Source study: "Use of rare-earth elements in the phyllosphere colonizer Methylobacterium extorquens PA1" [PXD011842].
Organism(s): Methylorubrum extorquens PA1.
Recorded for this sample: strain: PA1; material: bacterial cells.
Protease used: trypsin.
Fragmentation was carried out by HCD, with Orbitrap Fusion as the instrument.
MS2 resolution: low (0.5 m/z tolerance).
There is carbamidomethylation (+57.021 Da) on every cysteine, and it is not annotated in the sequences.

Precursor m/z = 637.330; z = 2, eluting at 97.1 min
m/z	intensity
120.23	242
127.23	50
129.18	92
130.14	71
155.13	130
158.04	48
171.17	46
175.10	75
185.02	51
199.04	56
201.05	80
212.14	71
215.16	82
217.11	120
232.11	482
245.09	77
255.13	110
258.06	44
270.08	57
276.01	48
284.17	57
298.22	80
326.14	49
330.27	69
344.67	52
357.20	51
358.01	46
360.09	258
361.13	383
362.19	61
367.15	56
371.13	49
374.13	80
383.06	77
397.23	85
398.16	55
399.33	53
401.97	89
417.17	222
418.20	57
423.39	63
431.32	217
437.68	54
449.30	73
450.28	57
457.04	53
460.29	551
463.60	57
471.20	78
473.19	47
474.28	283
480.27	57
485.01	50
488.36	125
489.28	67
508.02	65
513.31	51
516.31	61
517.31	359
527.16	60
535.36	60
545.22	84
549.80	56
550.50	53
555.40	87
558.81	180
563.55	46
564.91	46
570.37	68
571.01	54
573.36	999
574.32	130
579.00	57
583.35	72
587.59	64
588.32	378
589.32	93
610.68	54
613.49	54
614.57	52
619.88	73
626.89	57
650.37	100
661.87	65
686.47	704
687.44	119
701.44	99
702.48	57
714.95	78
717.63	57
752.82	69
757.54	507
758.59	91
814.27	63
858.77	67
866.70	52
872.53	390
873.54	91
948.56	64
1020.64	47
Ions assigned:
120.23	F immonium
175.10	y(1)
215.16	y(2)-NH3
232.11	y(2)
255.13	b(3)
361.13	y(3)
362.19	y(3) iso1
374.13	a(4)
460.29	y(4)
517.31	b(5)
555.40	y(5)-H2O
558.81	y(10)++
573.36	y(5)
574.32	y(5) iso1
588.32	b(6)
589.32	b(6) iso1
686.47	y(6)
687.44	y(6) iso1
701.44	b(7)
702.48	b(7) iso1
757.54	y(7)
758.59	y(7) iso1
872.53	y(8)
873.54	y(8) iso1
Best candidate: [+43.0058]-GGPFDAILVEGR (prob. 0.90)
Formula: C56H88N16O18 | Explained intensity: 53% | Bond coverage: 10 of 11 | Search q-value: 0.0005 | Precursor neutral mass: 1272.645 Da | Order not fixed by the main ion series: G1-G2